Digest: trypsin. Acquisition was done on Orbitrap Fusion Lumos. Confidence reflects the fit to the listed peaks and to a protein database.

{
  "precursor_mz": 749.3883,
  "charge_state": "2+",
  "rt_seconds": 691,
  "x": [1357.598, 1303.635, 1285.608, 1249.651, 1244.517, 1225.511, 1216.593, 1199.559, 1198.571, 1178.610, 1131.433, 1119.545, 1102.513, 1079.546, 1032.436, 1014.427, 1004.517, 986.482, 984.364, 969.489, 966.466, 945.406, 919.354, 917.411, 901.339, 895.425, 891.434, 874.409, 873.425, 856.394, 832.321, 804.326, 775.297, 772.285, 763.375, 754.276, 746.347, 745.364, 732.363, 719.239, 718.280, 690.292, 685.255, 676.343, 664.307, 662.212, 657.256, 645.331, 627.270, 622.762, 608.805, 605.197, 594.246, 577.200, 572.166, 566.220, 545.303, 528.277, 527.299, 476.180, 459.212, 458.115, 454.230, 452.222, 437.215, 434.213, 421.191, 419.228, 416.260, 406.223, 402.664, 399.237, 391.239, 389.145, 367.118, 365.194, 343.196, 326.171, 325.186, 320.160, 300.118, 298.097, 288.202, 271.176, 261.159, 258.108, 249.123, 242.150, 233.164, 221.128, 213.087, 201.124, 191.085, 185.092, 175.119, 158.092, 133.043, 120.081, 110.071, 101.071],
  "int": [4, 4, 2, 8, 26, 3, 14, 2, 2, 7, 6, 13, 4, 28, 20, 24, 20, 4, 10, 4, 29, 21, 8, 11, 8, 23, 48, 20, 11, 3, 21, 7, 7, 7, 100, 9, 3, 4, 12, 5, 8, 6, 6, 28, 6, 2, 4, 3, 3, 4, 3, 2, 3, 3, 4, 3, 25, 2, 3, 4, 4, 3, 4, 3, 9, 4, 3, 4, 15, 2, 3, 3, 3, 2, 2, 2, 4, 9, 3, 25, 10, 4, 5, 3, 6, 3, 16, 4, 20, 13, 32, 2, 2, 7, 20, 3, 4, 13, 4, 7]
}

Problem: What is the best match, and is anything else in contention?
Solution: TFAVLAYSNVQER
How sure: confident, 99%

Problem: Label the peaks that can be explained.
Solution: [(101.071, "imm(Q)"), (120.081, "imm(F)"), (158.092, "y(1)-NH3"), (175.119, "y(1)"), (221.128, "a(2)"), (249.123, "b(2)"), (320.160, "b(3)"), (419.228, "b(4)"), (645.331, "y(5)"), (732.363, "y(6)"), (895.425, "y(7)"), (966.466, "y(8)"), (1079.546, "y(9)"), (1178.610, "y(10)"), (1249.651, "y(11)")]